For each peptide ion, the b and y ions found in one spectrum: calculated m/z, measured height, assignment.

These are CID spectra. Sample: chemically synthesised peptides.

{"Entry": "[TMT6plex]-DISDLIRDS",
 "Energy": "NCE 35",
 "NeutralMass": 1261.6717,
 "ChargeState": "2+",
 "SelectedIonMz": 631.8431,
 "peakList": [[345.197,5,"b1"],[458.281,2,"b2"],[521.808,11,"b7^2"],[545.313,2,"b3"],[579.322,31,"b8^2"],[603.346,100,"y5"],[660.340,25,"b4"],[773.424,6,"b5"],[805.405,2,"y7"],[886.508,4,"b6"],[918.489,4,"y8"]]}

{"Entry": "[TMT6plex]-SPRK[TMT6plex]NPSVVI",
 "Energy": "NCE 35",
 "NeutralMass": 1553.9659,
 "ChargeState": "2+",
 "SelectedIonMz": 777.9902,
 "peakList": [[317.202,4,"b1"],[514.324,1,"y5"],[521.332,19,"b5^2"],[569.858,3,"b6^2"],[570.356,3,"b3"],[613.375,42,"b7^2"],[619.893,10,"y9^2"],[628.366,1,"y6"],[662.909,100,"b8^2"],[712.443,100,"b9^2"],[927.614,2,"b4"],[985.624,4,"y7"],[1041.657,8,"b5"],[1238.778,8,"y9"],[1324.810,3,"b8"]]}

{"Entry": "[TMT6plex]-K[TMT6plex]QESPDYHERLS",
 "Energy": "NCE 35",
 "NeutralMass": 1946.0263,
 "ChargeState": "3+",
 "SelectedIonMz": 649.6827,
 "peakList": [[294.218,3,"b1^2"],[321.172,1,"y5^2"],[358.247,6,"b2^2"],[375.235,8,"y3"],[402.704,1,"y6^2"],[422.768,33,"b3^2"],[466.284,15,"b4^2"],[504.278,4,"y4"],[508.743,3,"y8^2"],[552.259,4,"y9^2"],[572.324,100,"b6^2"],[587.428,6,"b1"],[616.781,6,"y10^2"],[641.337,16,"y5"],[653.856,10,"b7^2"],[715.487,2,"b2"],[722.385,15,"b8^2"],[786.907,22,"b9^2"],[804.400,53,"y6"],[844.529,5,"b3"],[864.957,2,"b10^2"],[919.427,2,"y7"],[931.561,3,"b4"],[1016.480,9,"y8"],[1103.512,7,"y9"],[1143.641,4,"b6"],[1232.554,1,"y10"],[1306.704,1,"b7"],[1360.613,1,"y11"]]}

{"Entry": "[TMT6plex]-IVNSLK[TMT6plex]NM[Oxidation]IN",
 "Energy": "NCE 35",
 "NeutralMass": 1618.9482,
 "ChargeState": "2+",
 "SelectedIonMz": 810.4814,
 "peakList": [[343.254,20,"b1"],[442.323,13,"b2"],[507.223,2,"y4"],[556.366,11,"b3"],[557.373,17,"b6^2"],[589.824,1,"y8^2"],[614.395,14,"b7^2"],[639.358,3,"y9^2"],[643.398,8,"b4"],[687.913,54,"b8^2"],[744.455,100,"b9^2"],[756.482,15,"b5"],[864.481,7,"y5"],[977.565,5,"y6"],[1064.597,6,"y7"],[1113.740,7,"b6"],[1178.640,12,"y8"],[1227.782,2,"b7"],[1277.708,15,"y9"],[1374.818,1,"b8"]]}

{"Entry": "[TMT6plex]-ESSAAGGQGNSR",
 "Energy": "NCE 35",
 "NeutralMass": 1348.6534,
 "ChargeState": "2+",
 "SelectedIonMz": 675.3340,
 "peakList": [[262.151,6,"y2"],[359.213,57,"b1"],[373.681,6,"y8^2"],[376.194,2,"y3"],[433.215,10,"y4"],[446.245,35,"b2"],[452.715,4,"y10^2"],[496.231,4,"y11^2"],[533.277,35,"b3"],[561.274,6,"y5"],[604.314,100,"b4"],[618.295,22,"y6"],[675.317,8,"y7"],[732.373,24,"b6"],[746.354,35,"y8"],[789.394,27,"b7"],[817.391,24,"y9"],[904.423,27,"y10"],[917.453,45,"b8"],[974.474,29,"b9"],[991.455,73,"y11"],[1088.517,14,"b10"],[1175.549,27,"b11"]]}

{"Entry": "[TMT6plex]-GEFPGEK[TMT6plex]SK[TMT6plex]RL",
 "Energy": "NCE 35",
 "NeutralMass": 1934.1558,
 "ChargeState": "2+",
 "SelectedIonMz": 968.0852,
 "peakList": [[287.192,2,"b1"],[416.234,32,"b2"],[545.379,17,"y5^2"],[563.303,26,"b3"],[602.342,3,"b7^2"],[609.900,3,"y6^2"],[638.411,4,"y7^2"],[645.461,5,"y3"],[645.858,2,"b8^2"],[660.355,3,"b4"],[686.937,32,"y8^2"],[717.377,6,"b5"],[732.493,9,"y4"],[760.472,100,"y9^2"],[824.487,11,"b9^2"],[824.993,14,"y10^2"],[846.419,29,"b6"],[902.538,93,"b10^2"],[1089.751,42,"y5"],[1203.677,6,"b7"],[1218.793,5,"y6"],[1275.815,6,"y7"],[1290.709,4,"b8"],[1372.868,51,"y8"],[1519.936,22,"y9"],[1647.967,4,"b9"],[1648.979,4,"y10"]]}

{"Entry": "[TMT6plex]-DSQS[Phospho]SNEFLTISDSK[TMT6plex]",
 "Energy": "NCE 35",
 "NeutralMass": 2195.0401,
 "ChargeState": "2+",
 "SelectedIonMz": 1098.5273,
 "peakList": [[345.197,15,"b1"],[376.276,54,"y1"],[432.229,10,"b2"],[463.308,60,"y2"],[496.795,5,"y7^2"],[560.288,28,"b3"],[570.329,5,"y8^2"],[578.335,8,"y3"],[634.850,2,"y9^2"],[665.367,20,"y4"],[691.872,6,"y10^2"],[727.286,10,"b4"],[735.388,12,"y11^2"],[778.451,21,"y5"],[814.318,16,"b5"],[818.887,16,"y12^2"],[879.498,23,"y6"],[882.916,16,"y13^2"],[926.432,22,"y14^2"],[928.361,27,"b6"],[992.583,37,"y7"],[1057.404,100,"b7"],[1139.651,36,"y8"],[1204.472,18,"b8"],[1268.694,15,"y9"],[1317.556,15,"b9"],[1382.736,17,"y10"],[1418.604,2,"b10"],[1469.769,32,"y11"],[1531.688,7,"b11"],[1618.720,8,"b12"],[1636.767,18,"y12"],[1733.747,10,"b13"],[1764.825,2,"y13"],[1820.779,5,"b14"],[1851.857,9,"y14"]]}

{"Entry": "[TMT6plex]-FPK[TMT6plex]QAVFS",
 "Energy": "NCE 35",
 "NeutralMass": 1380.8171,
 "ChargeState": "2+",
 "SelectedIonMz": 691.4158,
 "peakList": [[377.239,20,"b1"],[480.308,17,"b4^2"],[503.300,1,"y7^2"],[515.826,62,"b5^2"],[551.282,27,"y5"],[565.360,100,"b6^2"],[638.895,70,"b7^2"],[831.549,1,"b3"],[908.540,1,"y6"],[959.608,1,"b4"],[1005.593,38,"y7"],[1030.645,2,"b5"],[1129.713,1,"b6"]]}